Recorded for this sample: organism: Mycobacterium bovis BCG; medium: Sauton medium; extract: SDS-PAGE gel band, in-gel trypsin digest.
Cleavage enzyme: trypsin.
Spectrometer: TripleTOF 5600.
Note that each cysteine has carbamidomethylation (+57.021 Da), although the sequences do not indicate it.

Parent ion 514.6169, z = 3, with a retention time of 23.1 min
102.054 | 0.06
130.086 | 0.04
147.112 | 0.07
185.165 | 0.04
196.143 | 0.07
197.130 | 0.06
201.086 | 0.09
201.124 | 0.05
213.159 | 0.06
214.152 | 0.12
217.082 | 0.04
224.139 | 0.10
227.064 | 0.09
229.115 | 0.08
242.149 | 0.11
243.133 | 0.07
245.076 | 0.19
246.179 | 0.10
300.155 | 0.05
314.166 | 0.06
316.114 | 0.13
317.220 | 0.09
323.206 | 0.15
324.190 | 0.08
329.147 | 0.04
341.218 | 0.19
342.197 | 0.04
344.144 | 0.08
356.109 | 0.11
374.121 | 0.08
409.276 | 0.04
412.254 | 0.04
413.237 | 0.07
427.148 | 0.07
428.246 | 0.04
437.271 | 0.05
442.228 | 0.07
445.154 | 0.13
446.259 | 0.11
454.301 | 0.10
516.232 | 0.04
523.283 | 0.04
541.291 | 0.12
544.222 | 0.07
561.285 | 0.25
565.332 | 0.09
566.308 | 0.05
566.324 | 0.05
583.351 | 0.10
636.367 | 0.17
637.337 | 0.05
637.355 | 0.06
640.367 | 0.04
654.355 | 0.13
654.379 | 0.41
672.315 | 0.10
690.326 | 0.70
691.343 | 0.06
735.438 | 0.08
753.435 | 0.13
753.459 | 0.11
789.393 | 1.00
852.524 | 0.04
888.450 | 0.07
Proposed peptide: QLVIEAVVEDEAVK, probability 0.99
Modifications: none
Molecular formula: C68H116N16O24
Bond coverage: 12 of 13
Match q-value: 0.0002
Observed mass: 1540.829 Da
Order taken from the database: Q1-L2
Assignments: 102.054: imm E; 130.086: y1-NH3; 147.112: y1; 185.165: int LV-CO; 201.086: int EA; 201.124: int VE-CO; 213.159: int LV; 214.152: a2; 217.082: int ED-CO; 224.139: b2-H2O; 227.064: int ED-H2O; 229.115: int VE; 242.149: b2; 243.133: int IE; 245.076: int ED; 246.179: y2; 300.155: int EAV; 314.166: int IEA; 316.114: int DEA; 317.220: y3; 323.206: b3-H2O; 324.190: b3-NH3; 341.218: b3; 342.197: int VIE; 344.144: int VED; 356.109: int EDE-H2O; 374.121: int EDE; 413.237: int VIEA; 428.246: y4-H2O; 437.271: b4-NH3; 445.154: int EDEA; 446.259: y4; 454.301: b4; 561.285: y5; 565.332: b5-H2O; 566.324: b5-NH3; 583.351: b5; 636.367: b6-H2O; 637.355: b6-NH3; 654.379: b6; 672.315: y6-H2O; 690.326: y6; 735.438: b7-H2O; 753.459: b7; 789.393: y7; 852.524: b8; 888.450: y8